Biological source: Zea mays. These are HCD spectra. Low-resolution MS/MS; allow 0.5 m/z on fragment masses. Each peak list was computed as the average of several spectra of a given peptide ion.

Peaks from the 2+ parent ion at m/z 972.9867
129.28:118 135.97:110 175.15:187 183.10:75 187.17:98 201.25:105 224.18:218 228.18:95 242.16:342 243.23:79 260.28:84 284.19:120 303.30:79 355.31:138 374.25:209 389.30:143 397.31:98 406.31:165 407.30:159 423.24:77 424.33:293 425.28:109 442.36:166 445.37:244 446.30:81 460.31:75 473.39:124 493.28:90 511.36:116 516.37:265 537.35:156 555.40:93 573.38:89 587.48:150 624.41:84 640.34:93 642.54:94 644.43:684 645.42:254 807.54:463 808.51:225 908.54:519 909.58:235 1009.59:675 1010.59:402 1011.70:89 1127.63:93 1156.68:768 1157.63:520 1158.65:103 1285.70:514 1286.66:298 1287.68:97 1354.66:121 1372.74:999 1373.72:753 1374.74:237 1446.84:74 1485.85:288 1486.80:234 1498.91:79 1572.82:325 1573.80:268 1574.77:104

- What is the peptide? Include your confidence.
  {"GTTLSLSEFTTYGAAAAQR": "99%"}

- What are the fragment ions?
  [(175.15, "y1"), (303.30, "y2"), (374.25, "y3"), (445.37, "y4"), (516.37, "y5"), (587.48, "y6"), (644.43, "y7"), (807.54, "y8"), (908.54, "y9"), (1009.59, "y10"), (1156.68, "y11"), (1285.70, "y12"), (1372.74, "y13"), (1485.85, "y14"), (1572.82, "y15"), (260.28, "b3"), (460.31, "b5"), (573.38, "b6"), (1354.66, "y13-H2O"), (242.16, "b3-H2O"), (355.31, "b4-H2O"), (442.36, "b5-H2O"), (555.40, "b6-H2O"), (642.54, "b7-H2O"), (446.30, "y4 13C"), (645.42, "y7 13C"), (808.51, "y8 13C"), (909.58, "y9 13C"), (1010.59, "y10 13C"), (1157.63, "y11 13C"), (1286.66, "y12 13C"), (1373.72, "y13 13C"), (1486.80, "y14 13C"), (1573.80, "y15 13C")]

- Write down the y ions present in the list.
  y1, y2, y3, y4, y5, y6, y7, y8, y9, y10, y11, y12, y13, y14 and y15.

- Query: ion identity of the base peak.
  Ion y13 is the peak at m/z 1372.74: the last 13 residues (SEFTTYGAAAAQR), charge 1+.

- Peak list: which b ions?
  b3, b5 and b6.